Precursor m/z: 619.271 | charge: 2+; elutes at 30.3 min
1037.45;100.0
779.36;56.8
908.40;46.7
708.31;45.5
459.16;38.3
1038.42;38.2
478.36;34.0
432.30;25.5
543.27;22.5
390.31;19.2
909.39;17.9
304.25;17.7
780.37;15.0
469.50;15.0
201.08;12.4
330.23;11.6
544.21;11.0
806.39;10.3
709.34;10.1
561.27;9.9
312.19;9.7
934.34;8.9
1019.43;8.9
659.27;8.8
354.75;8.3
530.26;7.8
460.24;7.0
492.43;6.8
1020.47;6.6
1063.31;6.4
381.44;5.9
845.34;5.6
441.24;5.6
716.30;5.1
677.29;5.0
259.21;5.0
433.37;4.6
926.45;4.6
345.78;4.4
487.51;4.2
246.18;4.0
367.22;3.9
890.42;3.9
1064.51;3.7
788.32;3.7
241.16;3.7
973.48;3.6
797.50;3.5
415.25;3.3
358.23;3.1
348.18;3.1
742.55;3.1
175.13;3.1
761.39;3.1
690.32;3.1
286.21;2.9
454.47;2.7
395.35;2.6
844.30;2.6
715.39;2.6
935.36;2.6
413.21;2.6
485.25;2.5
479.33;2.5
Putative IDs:
1. TVEEAM(+15.99)EQER, firm, 99%
Theoretical neutral mass: 1236.5292 Da; Explained intensity: 79%; Protein: Valine--tRNA ligase (valS, Q6MQK8); Protein positions: 628-637; Precursor neutral mass: 1236.527 Da
Fragment annotation: 1037.45 -> y8 | 779.36 -> y6 | 908.40 -> y7 | 708.31 -> y5 | 459.16 -> b4 | 1038.42 -> y8 isotope | 432.30 -> y3 | 543.27 -> y4-H2O | 390.31 -> y6++ | 909.39 -> y7 isotope | 304.25 -> y2 | 780.37 -> y6 isotope | 201.08 -> b2 | 330.23 -> b3 | 806.39 -> b7 | 709.34 -> y5 isotope | 561.27 -> y4 | 312.19 -> b3-H2O | 934.34 -> b8 | 1019.43 -> y8-H2O | 659.27 -> b6-H2O | 354.75 -> y5++ | 530.26 -> b5 | 460.24 -> b4 isotope | 1063.31 -> b9 | 441.24 -> b4-H2O | 677.29 -> b6 | 433.37 -> y3 isotope | 890.42 -> y7-H2O | 788.32 -> b7-H2O | 415.25 -> y3-NH3 | 175.13 -> y1 | 761.39 -> y6-H2O | 690.32 -> y5-H2O | 286.21 -> y2-H2O | 935.36 -> b8 isotope

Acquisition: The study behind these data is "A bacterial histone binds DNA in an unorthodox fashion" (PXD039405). Sample conditions: organism: Bdellovibrio bacteriovorus; material: cells; extract: sucrose gradient top fraction (soluble cytosolic proteins); method: LTQ Orbitrap Velos, CID, 120 min stepped gradient. Proteolytic enzyme: trypsin. Peptides were fragmented with CID. Fragment masses are of low resolution, good to about 0.5 m/z.